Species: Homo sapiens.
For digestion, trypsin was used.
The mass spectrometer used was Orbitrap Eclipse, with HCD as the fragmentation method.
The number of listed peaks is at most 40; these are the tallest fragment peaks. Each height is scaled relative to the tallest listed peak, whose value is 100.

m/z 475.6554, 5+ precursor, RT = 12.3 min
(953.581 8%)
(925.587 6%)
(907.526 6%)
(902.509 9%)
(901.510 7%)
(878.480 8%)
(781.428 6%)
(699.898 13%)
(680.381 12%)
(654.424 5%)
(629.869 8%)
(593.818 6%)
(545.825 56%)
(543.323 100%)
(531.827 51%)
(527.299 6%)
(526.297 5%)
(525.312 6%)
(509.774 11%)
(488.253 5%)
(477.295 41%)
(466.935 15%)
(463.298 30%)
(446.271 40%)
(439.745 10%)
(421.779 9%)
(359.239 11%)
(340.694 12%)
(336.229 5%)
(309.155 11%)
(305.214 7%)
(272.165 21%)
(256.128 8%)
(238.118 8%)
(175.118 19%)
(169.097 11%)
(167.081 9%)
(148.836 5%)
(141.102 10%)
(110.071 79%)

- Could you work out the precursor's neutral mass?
  That works out to 2373.241 Da: (m/z − 1.00728) × 5.

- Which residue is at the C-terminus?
  R, arginine.

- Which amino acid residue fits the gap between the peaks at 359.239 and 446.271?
  The two peaks differ by 87.032; this matches serine (S), residue mass 87.032.

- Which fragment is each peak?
  175.118 y1, 359.239 y3, 446.271 y4, 543.323 y5, 272.165 y5^2+, 680.381 y6, 340.694 y6^2+, 781.428 y7, 878.480 y8, 439.745 y8^2+, 336.229 b3^2+, 953.581 b6, 477.295 b6^2+, 545.825 b7^2+, 629.869 b9^2+, 525.312 y5-H2O, 526.297 y5-NH3, 509.774 y10-H3PO4^2+, 593.818 y12-H3PO4^2+, 654.424 b3-NH3, 699.898 b11-H3PO4^2+, 925.587 a6, 141.102 internal PA-CO, 169.097 internal PA, 238.118 internal PSA-H2O, 256.128 internal PSA, 110.071 Imm-H, 305.214 tag ion

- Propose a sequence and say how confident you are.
  [TMTpro]-PIRPGQHPAAS[Phospho]PTHPSAIR (almost certain, 99%)